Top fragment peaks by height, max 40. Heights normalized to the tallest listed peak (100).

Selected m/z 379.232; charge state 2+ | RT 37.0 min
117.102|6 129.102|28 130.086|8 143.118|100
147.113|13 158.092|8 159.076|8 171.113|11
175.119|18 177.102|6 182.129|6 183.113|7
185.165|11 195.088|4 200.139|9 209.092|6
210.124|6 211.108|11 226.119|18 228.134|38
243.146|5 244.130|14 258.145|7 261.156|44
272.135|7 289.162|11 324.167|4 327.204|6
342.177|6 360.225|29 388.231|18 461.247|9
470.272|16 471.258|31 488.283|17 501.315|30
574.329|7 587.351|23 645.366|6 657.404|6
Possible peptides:
1) GLVQVNK, 0.99
Mods: none
Molecular formula: C33H60N10O10
Calculated monoisotopic mass: 756.4494 Da
Explained intensity: 64%
Backbone bonds with an ion: 5 of 6
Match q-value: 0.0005
Source protein: Iron-sulfur cluster assembly SufBD family protein Rv1461 (Rv1461, P9WFP7)
Residues: 739-745
Organism: Mycobacterium tuberculosis
Precursor neutral mass: 756.449 Da
Annotated peaks: y1 at 147.113, y2 at 261.156, y3 at 360.225, y4 at 488.283, y5 at 587.351, b2 at 171.113, y1-H2O at 129.102, y1-NH3 at 130.086, y2-H2O at 243.146, y2-NH3 at 244.130, y4-H2O at 470.272, y4-NH3 at 471.258, a2 at 143.118, int(VQ-CO) at 200.139, int(VQ) at 228.134, int(VQV) at 327.204, int(QVN) at 342.177

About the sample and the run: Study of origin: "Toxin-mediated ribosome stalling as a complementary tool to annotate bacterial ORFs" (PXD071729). The material is from Mycobacterium tuberculosis H37Rv. The digest was prepared with trypsin. Instrument: Orbitrap Eclipse.